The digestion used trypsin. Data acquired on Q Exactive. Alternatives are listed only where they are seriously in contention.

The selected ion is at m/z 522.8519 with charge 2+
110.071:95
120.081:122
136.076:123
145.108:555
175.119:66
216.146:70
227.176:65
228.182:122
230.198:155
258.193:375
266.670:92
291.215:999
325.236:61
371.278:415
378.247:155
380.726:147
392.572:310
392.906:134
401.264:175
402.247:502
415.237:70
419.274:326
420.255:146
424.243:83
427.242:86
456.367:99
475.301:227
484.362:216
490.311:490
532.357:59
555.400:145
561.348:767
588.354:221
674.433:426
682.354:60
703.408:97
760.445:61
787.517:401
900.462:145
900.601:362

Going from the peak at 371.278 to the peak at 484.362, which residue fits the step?
The gap equals 113.084 and corresponds to leucine or isoleucine (L/I), which has a residue mass of 113.084.

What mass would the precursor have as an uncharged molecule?
Take the m/z, subtract 1.00728, multiply what remains by 2, and you get 1043.689 Da.

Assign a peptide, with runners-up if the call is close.
(+144.10)-LLIAAQK(+144.10) (0.99)

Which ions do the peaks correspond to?
y1 291.215 | y2 419.274 | y3 490.311 | y4 561.348 | y5 674.433 | y6 787.517 | b1 258.193 | b2 371.278 | b3 484.362 | b4 555.400 | y2-H2O 401.264 | y2-NH3 402.247 | a1 230.198 | a3 456.367 | internal-LI 227.176 | intact tag 145.108

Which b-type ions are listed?
b1, b2, b3 and b4.

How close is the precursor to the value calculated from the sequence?
Calculation gives m/z 522.8546, hence an error of -5.2 ppm.

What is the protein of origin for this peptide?
Erlin-1 (Erlin1, Q91X78), residues 195 to 201 (other genes whose proteins hold it: 1).